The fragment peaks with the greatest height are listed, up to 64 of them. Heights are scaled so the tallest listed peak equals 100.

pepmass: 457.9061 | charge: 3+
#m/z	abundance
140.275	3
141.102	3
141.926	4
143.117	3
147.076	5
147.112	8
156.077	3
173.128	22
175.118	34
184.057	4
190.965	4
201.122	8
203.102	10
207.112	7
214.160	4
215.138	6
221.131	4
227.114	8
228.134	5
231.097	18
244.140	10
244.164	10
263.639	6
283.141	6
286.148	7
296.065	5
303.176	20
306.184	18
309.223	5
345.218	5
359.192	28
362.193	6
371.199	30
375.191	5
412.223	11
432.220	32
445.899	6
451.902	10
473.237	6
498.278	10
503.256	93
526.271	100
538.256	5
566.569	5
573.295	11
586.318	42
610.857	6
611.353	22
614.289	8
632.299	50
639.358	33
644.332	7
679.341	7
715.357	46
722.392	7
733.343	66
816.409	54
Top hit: SRPQGLTEAEQR [99%]
Formula: C55H94N20O21 | Monoisotopic mass: 1370.6902 Da | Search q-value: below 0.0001 | Source protein: Nuclear factor NF-kappa-B p100 subunit (NFKB2, Q00653) | Protein positions: 161-172 | Protein's organism: Homo sapiens | Observed mass: 1370.696 Da
Peaks accounted for: b5 = 526.271 | y4 = 503.256 | y6 = 733.343 | y5 = 632.299 | y1 = 175.118 | b6 = 639.358 | y3 = 432.220 | y2 = 303.176 | internal TE = 231.097 | internal TE-CO = 203.102 | b2 = 244.140 | a5 = 498.278 | parent-H2O^3 = 451.902 | b2-NH3 = 227.114 | y5-H2O = 614.289 | y2-NH3 = 286.148 | b7-H2O = 722.392 | b5^2 = 263.639 | internal LT = 215.138 | internal PQG = 283.141 | b7-NH3^2 = 362.193

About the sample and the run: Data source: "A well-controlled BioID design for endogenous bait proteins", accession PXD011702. Source species: Homo sapiens. The study develops a BioID proximity-labelling design for endogenous p53 in which a T2A-BirA* module is knocked into the TP53 locus and a base editor converts T2A cleavage into a p53-BirA* fusion, giving isogenic control and bait populations. Endogenous-design samples are compared with forced overexpression of p53-BirA* and parental controls by label-free quantification after doxorubicin treatment, in biological triplicate. Sample details: strain: HCT116; material: cells; treatment: doxorubicin and biotin; dose: doxorubicin 1 µM; biotin 50 µM; time: 24 h; medium: McCoy's 5A with dialyzed FBS; extract: streptavidin enrichment of biotinylated proteins. The proteins were cleaved with trypsin. What were the spectra measured on? Q Exactive. Fragment peaks have been charge-reduced to 1+ wherever their charge could be determined.